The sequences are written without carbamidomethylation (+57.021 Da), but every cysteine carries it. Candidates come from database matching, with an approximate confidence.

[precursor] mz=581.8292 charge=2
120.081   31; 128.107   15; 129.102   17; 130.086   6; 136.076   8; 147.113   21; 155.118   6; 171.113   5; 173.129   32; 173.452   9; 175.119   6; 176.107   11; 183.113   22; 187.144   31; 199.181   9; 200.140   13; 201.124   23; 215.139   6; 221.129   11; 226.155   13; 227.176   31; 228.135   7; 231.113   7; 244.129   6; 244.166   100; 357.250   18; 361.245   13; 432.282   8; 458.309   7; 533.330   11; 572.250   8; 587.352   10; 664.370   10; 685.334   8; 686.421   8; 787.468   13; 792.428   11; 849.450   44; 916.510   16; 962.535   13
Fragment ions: 147.113 is y(1) +K, 361.245 is y(3) +TI, 432.282 is y(4) +A, 533.330 is y(5) +T, 664.370 is y(6) +M, 792.428 is y(8) +GA, 849.450 is y(9) +G, 962.535 is y(10) +L, 201.124 is b(2) +VT, 129.102 is y(1)-H2O, 130.086 is y(1)-NH3, 183.113 is b(2)-H2O, 173.129 is a(2), 228.135 is internal LGG
Candidates:
  VTLGGAMTATIK (confident, 99%)
Mods: none
Theoretical neutral mass: 1161.6427 Da
Matched intensity: 37%
From protein: Fusobacterium outer membrane protein family (HMPREF0397_1154, D5RD69)
Location: 738-749

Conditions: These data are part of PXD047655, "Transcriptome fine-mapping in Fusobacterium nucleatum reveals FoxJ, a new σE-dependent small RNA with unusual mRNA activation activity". The sample derives from Fusobacterium nucleatum subsp. nucleatum ATCC 23726. Recorded for this sample: strain: ATCC 23726; material: cells; genome: NZ_CP028109.1. The peptides result from digestion with trypsin. Recorded with HCD fragmentation (instrument: Orbitrap Fusion).